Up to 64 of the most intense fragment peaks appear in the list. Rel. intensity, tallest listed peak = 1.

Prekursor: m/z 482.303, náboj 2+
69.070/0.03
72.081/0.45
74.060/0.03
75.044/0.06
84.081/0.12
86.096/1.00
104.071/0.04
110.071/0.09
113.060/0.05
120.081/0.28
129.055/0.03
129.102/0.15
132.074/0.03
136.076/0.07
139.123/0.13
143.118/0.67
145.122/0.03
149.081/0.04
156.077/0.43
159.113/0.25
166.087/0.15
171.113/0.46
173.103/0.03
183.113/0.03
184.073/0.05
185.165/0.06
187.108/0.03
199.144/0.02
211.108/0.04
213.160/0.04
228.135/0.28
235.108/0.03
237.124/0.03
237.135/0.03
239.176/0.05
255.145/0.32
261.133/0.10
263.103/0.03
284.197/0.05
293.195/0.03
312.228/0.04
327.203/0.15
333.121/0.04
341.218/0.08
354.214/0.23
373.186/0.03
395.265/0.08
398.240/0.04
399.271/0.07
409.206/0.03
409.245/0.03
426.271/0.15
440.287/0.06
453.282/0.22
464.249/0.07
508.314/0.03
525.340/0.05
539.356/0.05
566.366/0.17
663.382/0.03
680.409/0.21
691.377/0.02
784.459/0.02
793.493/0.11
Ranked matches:
1. AVINLVVVH (0.99)
Chemical formula: C45H78N12O11; Calculated monoisotopic mass: 962.5913 Da; Cleavages seen: 7 of 8; Protein match: Probable G-protein coupled receptor 141 (GPR141, Q7Z602); Protein positions: 54-62; Precursor neutral mass: 962.591 Da
Peak labels: 72.081 [imm(V)], 86.096 [imm(L/I)], 110.071 [imm(H)], 143.118 [a2], 156.077 [y1], 171.113 [b2], 185.165 [internal VI-CO], 199.144 [internal VV], 213.160 [internal VI], 228.135 [internal IN], 237.135 [y2-H2O], 255.145 [y2], 284.197 [b3], 312.228 [internal LVV], 327.203 [internal VIN], 341.218 [internal INL], 354.214 [y3], 398.240 [b4], 426.271 [internal NLVV], 440.287 [internal VINL], 453.282 [y4], 566.366 [y5], 663.382 [y6-NH3], 680.409 [y6], 793.493 [y7]

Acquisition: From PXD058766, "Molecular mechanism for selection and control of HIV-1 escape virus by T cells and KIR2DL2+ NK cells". The study covers Homo sapiens and Human immunodeficiency virus 1. Sample details: strain: CD4.221-C*12:02; material: B lymphoblastoid cells; treatment: HIV-1 NL4-3 PolV472A infection; genotype: virus Pol V472A mutant; time: 3 days post infection; extract: HLA class I peptides (W6/32 immunoprecipitation); fraction: even fraction pool. Digestion protocol: none (no protease). Analysis was carried out on Q Exactive HF.